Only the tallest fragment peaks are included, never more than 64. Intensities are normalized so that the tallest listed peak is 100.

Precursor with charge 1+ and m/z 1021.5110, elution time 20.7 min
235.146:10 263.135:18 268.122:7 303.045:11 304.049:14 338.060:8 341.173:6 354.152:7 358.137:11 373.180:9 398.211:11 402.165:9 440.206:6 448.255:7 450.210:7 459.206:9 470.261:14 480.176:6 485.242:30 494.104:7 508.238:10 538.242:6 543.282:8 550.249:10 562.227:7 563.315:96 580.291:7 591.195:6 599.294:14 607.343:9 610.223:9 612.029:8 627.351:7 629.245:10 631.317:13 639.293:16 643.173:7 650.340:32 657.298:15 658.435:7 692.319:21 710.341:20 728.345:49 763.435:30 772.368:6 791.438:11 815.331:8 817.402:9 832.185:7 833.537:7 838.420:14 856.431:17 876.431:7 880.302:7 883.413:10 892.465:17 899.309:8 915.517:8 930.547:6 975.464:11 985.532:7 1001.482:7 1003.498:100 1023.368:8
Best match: EELSPTAKF
Posterior probability: 99%
Elemental formula: C46H72N10O16 | Calculated monoisotopic mass: 1020.5128 Da | Precursor error: -8.9 ppm | Share of listed intensity explained: 48% | Protein: Krueppel-like factor 6 (KLF6, Q99612) | Residues: 117-125 | Protein's organism: Homo sapiens | Order not fixed by the main ion series: P5-T6
Interpreted peaks:
448.255  y4-H2O
459.206  b4
538.242  b5-H2O
563.315  y5
639.293  b6-H2O
650.340  y6
657.298  b6
710.341  b7-H2O
728.345  b7
763.435  y7
838.420  b8-H2O
856.431  b8
892.465  y8
1003.498  precursor-H2O

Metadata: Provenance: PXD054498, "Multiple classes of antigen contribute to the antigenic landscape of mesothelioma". Species of origin: Homo sapiens. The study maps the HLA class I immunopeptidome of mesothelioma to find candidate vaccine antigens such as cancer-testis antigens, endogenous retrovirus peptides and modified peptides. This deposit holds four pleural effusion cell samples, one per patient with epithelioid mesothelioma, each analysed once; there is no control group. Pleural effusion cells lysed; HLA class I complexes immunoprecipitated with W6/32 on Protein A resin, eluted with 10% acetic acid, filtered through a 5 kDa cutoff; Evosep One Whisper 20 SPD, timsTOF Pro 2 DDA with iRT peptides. The sample: material: pleural effusion cells; clinical group: epithelioid malignant pleural mesothelioma; extract: HLA class I peptides (W6/32 immunoprecipitation). No protease was added before measurement. Instrument used: Bruker Daltonics timsTOF series.